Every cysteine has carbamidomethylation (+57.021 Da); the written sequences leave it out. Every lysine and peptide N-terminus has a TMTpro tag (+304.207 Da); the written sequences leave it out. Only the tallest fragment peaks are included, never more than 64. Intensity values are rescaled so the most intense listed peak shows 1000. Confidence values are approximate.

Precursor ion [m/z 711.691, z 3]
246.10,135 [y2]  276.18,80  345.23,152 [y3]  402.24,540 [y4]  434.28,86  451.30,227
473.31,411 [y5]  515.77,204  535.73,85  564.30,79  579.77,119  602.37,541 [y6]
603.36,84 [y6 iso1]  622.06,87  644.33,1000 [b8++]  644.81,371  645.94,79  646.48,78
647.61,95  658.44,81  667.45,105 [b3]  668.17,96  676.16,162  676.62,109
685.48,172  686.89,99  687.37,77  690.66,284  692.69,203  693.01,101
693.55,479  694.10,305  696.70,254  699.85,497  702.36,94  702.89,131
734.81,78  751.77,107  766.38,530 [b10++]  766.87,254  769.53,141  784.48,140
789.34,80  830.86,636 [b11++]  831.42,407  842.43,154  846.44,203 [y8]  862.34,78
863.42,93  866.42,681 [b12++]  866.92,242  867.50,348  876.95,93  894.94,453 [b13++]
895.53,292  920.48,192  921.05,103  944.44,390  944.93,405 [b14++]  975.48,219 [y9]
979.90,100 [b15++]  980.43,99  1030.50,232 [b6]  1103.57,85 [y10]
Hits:
1. QAYEAYQEMLEAGVAR	0.99
Modifications: only the fixed ones; Chemical formula: C87[13C]7H146N22[15N]2O30S; Cleavages seen: 10 of 15; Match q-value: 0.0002; Source protein: Flavin-dependent thymidylate synthase (thyX, A0A291QGQ0); Residues: 154-169; Precursor neutral mass: 2132.051 Da; Order not fixed by the main ion series: Q1-Y3, E4-Y6, M9-L10

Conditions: The sample derives from Streptomyces formicae. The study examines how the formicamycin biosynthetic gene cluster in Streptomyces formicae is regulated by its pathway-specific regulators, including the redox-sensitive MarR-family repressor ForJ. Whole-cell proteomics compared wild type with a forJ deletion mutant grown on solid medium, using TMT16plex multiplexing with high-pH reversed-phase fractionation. Recorded for this sample: material: whole-cell biomass; medium: SFM agar; time: 5 days growth. Enzyme: trypsin. Peptides were fragmented with CID and the spectra were recorded on Orbitrap Eclipse. Fragments were measured at unit resolution, so match them within 0.5 m/z.